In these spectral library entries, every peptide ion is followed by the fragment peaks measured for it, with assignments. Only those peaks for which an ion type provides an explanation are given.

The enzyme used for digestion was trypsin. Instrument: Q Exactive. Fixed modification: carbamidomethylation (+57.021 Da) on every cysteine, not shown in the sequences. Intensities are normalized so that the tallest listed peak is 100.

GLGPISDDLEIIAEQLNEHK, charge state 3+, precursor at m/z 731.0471
-----
155.082 (rel. int. 100) (internal GP)
171.113 (rel. int. 47) (b_2)
185.129 (rel. int. 6) (internal IA)
228.134 (rel. int. 9) (b_3)
266.161 (rel. int. 5) (y_2-H2O)
268.166 (rel. int. 20) (internal LGP)
284.172 (rel. int. 36) (y_2)
298.212 (rel. int. 7) (internal IIA)
318.093 (rel. int. 21) (internal SDD)
473.189 (rel. int. 7) (internal DDLE)
527.258 (rel. int. 20) (y_4)
751.373 (rel. int. 5) (y_6-NH3)
768.399 (rel. int. 30) (y_6)
897.443 (rel. int. 26) (y_7)
968.479 (rel. int. 88) (y_8)
979.472 (rel. int. 21) (b_10-H2O)
997.482 (rel. int. 7) (b_10)
1081.568 (rel. int. 52) (y_9)
1194.647 (rel. int. 27) (y_10)
1323.687 (rel. int. 9) (y_11)
-----
Chance of being right: 0.99

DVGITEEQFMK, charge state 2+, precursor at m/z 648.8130
-----
120.081 (rel. int. 14) (F immonium)
129.103 (rel. int. 15) (y_1-H2O)
130.087 (rel. int. 7) (y_1-NH3)
147.113 (rel. int. 9) (y_1)
187.108 (rel. int. 100) (a_2)
215.103 (rel. int. 34) (b_2)
272.124 (rel. int. 38) (b_3)
425.222 (rel. int. 5) (y_3)
682.324 (rel. int. 8) (y_5)
811.365 (rel. int. 4) (y_6)
912.413 (rel. int. 29) (y_7)
1082.520 (rel. int. 14) (y_9)
-----
Chance of being right: 0.99